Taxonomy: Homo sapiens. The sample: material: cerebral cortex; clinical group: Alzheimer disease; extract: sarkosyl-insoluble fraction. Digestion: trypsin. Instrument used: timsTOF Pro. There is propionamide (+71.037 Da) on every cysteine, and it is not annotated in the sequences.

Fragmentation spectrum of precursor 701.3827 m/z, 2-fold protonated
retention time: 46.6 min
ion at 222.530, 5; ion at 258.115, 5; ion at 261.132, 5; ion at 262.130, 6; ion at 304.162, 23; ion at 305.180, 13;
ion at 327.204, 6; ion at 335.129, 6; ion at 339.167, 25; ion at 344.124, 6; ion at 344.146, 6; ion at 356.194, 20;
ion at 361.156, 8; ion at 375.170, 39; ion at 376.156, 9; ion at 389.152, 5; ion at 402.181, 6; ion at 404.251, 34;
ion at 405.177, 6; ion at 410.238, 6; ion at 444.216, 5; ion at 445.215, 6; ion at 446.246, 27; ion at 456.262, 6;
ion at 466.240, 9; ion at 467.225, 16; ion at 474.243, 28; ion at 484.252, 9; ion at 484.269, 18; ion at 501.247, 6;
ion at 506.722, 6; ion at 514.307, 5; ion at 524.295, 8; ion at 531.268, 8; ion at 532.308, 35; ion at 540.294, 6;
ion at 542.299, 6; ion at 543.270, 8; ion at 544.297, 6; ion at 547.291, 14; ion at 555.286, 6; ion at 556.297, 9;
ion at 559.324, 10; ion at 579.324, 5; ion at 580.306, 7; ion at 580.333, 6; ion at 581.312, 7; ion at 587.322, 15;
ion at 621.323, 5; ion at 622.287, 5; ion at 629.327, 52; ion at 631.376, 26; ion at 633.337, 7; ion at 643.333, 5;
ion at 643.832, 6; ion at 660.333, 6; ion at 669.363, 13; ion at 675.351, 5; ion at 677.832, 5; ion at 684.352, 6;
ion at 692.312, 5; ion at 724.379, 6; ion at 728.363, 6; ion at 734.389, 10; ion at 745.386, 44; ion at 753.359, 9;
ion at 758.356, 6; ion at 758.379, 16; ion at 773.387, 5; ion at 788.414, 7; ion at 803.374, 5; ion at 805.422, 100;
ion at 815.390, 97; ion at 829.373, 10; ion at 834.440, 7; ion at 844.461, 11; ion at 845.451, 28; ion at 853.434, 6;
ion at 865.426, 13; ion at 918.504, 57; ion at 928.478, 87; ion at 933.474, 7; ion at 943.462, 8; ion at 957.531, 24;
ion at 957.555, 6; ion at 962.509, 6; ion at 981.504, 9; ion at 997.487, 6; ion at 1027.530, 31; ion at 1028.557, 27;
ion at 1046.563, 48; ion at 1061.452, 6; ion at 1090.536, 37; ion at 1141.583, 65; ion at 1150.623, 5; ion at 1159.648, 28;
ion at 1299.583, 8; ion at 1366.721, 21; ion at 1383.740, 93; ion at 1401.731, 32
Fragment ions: {"y3": 305.180, "internal VQV": 327.204, "b3-NH3": 339.167, "b3": 356.194, "internal CVQ": 402.181, "y4": 404.251, "b4-H2O": 466.240, "b4-NH3": 467.225, "b4": 484.252, "internal CVQV": 501.247, "y5": 532.308, "b5-H2O": 579.324, "b5-NH3": 580.306, "y10(2+)": 580.333, "y6": 631.376, "y7": 805.422, "y8": 918.504, "y9-H2O": 1028.557, "y9": 1046.563, "y10": 1159.648}
Candidate: QNLQICVQVASK (65%) / QNLQLCVQVASK (35%)
Observed mass: 1400.751 Da